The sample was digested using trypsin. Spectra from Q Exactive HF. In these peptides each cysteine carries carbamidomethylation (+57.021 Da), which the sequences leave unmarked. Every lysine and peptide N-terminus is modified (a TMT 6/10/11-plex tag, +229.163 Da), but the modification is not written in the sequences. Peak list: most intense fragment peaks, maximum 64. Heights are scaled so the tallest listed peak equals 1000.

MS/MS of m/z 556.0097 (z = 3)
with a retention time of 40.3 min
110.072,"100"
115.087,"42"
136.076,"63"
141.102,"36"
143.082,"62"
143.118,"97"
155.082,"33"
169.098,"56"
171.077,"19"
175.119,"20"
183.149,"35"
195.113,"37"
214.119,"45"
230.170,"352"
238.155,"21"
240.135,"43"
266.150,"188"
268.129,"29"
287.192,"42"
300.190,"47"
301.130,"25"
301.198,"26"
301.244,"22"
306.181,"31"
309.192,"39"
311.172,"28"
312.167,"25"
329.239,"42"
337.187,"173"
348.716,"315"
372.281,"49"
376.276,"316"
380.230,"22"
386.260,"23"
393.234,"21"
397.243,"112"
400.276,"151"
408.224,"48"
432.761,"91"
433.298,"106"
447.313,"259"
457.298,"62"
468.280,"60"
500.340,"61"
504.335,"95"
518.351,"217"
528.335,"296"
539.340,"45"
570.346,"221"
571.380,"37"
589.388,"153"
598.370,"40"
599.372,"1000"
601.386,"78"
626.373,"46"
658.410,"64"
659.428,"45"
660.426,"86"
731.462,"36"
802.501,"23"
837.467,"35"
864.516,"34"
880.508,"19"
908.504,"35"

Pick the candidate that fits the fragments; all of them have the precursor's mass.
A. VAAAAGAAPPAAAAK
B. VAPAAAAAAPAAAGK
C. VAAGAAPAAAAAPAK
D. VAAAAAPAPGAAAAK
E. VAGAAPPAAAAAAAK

E: VAGAAPPAAAAAAAK. Series b and y, matched ions: 7 for A, 5 for B, 6 for C, 7 for D and 13 for E.

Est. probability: 0.99
Fragment annotation: internal AA-CO = 115.087; internal AP-CO = 141.102; internal AA = 143.082; internal AP = 169.098; internal PP = 195.113; internal AAA = 214.119; whole tag = 230.170; internal AAP = 240.135; internal APP = 266.150; a1 = 301.244; internal PAAA = 311.172; b1 = 329.239; internal AAPP = 337.187; a2 = 372.281; y1 = 376.276; b2 = 400.276; internal PPAAA = 408.224; y2 = 447.313; b3 = 457.298; y3-H2O = 500.340; y3 = 518.351; b4 = 528.335; y4-H2O = 571.380; y4 = 589.388; b5 = 599.372; y5 = 660.426; y6 = 731.462; y7 = 802.501; b8 = 864.516